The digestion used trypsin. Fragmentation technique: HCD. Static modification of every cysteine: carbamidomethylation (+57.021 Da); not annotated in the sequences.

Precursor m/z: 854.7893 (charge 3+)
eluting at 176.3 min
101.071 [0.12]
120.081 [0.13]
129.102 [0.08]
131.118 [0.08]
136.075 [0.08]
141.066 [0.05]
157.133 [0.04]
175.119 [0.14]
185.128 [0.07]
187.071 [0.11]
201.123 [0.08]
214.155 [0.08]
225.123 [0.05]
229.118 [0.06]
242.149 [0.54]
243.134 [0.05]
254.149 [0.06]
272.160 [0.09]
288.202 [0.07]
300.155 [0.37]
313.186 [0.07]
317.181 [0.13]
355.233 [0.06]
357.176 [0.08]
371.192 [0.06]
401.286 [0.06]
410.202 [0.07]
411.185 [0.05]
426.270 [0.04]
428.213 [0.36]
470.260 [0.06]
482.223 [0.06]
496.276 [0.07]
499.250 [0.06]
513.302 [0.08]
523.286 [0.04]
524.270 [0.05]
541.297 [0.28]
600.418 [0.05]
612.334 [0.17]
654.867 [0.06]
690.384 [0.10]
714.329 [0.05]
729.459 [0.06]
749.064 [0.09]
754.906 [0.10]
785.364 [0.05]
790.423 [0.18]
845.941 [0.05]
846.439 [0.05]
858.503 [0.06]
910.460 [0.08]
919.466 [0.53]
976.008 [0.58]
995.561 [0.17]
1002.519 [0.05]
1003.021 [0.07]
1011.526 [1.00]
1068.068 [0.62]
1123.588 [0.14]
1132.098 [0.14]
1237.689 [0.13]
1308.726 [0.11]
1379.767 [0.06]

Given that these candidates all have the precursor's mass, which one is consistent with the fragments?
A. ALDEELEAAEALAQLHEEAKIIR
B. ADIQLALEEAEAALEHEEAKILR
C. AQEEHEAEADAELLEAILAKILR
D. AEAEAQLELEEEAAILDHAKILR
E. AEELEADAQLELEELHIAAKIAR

Option B. Matched b and y ions: 10 for A, 24 for B, 4 for C, 4 for D and 1 for E.

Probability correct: 99%
Peak annotations: 101.071 [imm. Q]; 157.133 [internal LA-CO]; 175.119 [y1]; 185.128 [internal LA]; 187.071 [b2]; 201.123 [internal DI-CO]; 214.155 [internal IQ-CO]; 225.123 [internal LE-H2O]; 229.118 [internal DI]; 242.149 [internal IQ]; 243.134 [internal LE]; 272.160 [a3]; 288.202 [y2]; 300.155 [b3]; 313.186 [internal QLA]; 355.233 [internal IQL]; 357.176 [internal DIQ]; 401.286 [y3]; 410.202 [b4-H2O]; 411.185 [b4-NH3]; 426.270 [internal IQLA]; 428.213 [b4]; 470.260 [internal DIQL]; 513.302 [a5]; 523.286 [b5-H2O]; 524.270 [b5-NH3]; 541.297 [b5]; 600.418 [y5]; 612.334 [b6]; 654.867 [y11++]; 690.384 [y12++]; 729.459 [y6]; 754.906 [y13++]; 790.423 [y14++]; 845.941 [y15-H2O++]; 846.439 [y15-NH3++]; 858.503 [y7]; 910.460 [y16-H2O++]; 919.466 [y16++]; 976.008 [y17++]; 995.561 [y8]; 1002.519 [y18-H2O++]; 1003.021 [y18-NH3++]; 1011.526 [y18++]; 1068.068 [y19++]; 1123.588 [y20-NH3++]; 1132.098 [y20++]; 1237.689 [y10]; 1308.726 [y11]; 1379.767 [y12]